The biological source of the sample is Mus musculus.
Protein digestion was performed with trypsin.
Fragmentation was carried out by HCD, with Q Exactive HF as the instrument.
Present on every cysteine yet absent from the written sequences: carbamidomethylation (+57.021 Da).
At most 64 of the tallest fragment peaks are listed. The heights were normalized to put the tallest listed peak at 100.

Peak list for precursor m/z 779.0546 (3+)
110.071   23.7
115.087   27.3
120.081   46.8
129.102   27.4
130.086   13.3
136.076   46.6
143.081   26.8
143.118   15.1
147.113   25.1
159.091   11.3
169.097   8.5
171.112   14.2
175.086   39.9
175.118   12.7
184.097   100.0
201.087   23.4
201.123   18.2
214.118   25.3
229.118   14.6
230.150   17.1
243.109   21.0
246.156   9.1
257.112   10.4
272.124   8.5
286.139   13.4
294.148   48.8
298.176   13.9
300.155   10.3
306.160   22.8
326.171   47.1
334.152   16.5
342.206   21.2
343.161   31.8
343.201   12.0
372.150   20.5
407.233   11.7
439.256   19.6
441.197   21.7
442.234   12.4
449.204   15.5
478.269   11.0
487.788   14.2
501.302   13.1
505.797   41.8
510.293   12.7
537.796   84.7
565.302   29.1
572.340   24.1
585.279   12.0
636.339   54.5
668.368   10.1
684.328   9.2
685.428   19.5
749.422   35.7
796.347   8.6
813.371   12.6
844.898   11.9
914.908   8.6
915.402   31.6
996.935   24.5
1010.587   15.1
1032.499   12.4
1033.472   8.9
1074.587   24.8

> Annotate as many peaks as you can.
147.113 (y1) | 294.148 (y2) | 407.233 (y3) | 478.269 (y4) | 565.302 (y5) | 636.339 (y6) | 749.422 (y7) | 1074.587 (y9) | 537.796 (y9++) | 143.081 (b2) | 214.118 (b3) | 343.161 (b4) | 684.328 (b7) | 813.371 (b8) | 129.102 (y1-H2O) | 130.086 (y1-NH3) | 230.150 (y2-CH4SO) | 501.302 (y5-CH4SO) | 572.340 (y6-CH4SO) | 685.428 (y7-CH4SO) | 1010.587 (y9-CH4SO) | 505.797 (y9-CH4SO++) | 796.347 (b8-NH3) | 115.087 (a2) | 272.124 (int AAE) | 286.139 (int GLD) | 300.155 (int AEV) | 326.171 (int LDP) | 372.150 (int NQE) | 439.256 (int PK[+100.0160]I) | 441.197 (int DPK[+100.0160]) | 449.204 (int YGLD) | 510.293 (int PK[+100.0160]IA) | 136.076 (imm Y)

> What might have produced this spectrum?
AAAEVNQEYGLDPK[+100.0160]IASAIM[+15.9949]K
Assignment confidence: firm, 99%

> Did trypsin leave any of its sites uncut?
None.

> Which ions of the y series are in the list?
y1, y2, y3, y4, y5, y6, y7 and y9.